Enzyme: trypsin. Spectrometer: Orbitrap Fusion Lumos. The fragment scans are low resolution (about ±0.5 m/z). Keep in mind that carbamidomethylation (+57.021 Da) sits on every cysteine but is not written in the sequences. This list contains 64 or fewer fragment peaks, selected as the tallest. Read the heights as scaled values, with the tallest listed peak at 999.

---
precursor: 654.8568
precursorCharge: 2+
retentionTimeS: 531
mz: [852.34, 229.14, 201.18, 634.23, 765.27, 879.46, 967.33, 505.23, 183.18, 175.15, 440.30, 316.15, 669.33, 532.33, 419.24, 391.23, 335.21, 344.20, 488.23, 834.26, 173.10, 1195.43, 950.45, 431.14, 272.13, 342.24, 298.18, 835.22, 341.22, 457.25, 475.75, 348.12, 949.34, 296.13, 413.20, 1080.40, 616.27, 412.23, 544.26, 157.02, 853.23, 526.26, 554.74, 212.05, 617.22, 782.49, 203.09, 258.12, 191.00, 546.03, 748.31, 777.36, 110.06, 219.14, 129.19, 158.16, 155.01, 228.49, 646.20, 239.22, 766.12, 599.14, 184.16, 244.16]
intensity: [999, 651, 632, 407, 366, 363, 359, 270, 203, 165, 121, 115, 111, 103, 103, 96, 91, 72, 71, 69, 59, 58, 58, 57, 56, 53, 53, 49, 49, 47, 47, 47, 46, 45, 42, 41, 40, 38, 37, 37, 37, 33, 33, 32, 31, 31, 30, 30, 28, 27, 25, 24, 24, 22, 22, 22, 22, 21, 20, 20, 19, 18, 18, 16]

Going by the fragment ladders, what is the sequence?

The precursor is at m/z 654.8568, its charge is 2+, and its neutral mass is 1307.699 Da.

y-ion ladder, read starting at the C-terminus, from H2O plus a proton (19.018):
y1 175.15: +156.13 = R
y2 272.13: +96.98 = P
y3 419.24: +147.11 = F
y4 532.33: +113.09 = L/I
y5 669.33: +137.00 = H
y6 782.49: +113.16 = L/I
y7 879.46: +96.97 = P
y8 950.45: +70.99 = A
Step from the last y ion to MH+: 358.26 = a gap (residues unknown)

The b series goes from the N-terminus, and its starting value is a proton (1.007):
b2 201.18: +200.17 = a gap that fits A + E, or L/I + S, or T + V (order open)
b3 258.12: +56.94 = G
b? 777.36: +519.24 = a gap (residues unknown)

The complement of y 950.45 lies 101.14 from b 258.12: T

The steps fix [200.17 Da]GTAPLHLFPR, where a mass stands for residues that they leave open. Read L as L or I.

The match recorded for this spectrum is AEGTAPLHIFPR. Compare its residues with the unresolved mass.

The gap of 200.17 is AE, calculated 200.080.
The whole peptide comes to 1307.699 Da, against 1307.699 measured.

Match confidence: almost certain, 99%
Peak labels:
immonium H	110.06
y1-H2O	157.02
a2	173.10
y1	175.15
b2-H2O	183.18
b2	201.18
b3	258.12
y2	272.13
b4-H2O	341.22
b5-H2O	412.23
y3	419.24
y7(2+)	440.30
y8(2+)	475.75
y9(2+)	526.26
y4	532.33
y5	669.33
b8	777.36
y6	782.49
y7	879.46
y8	950.45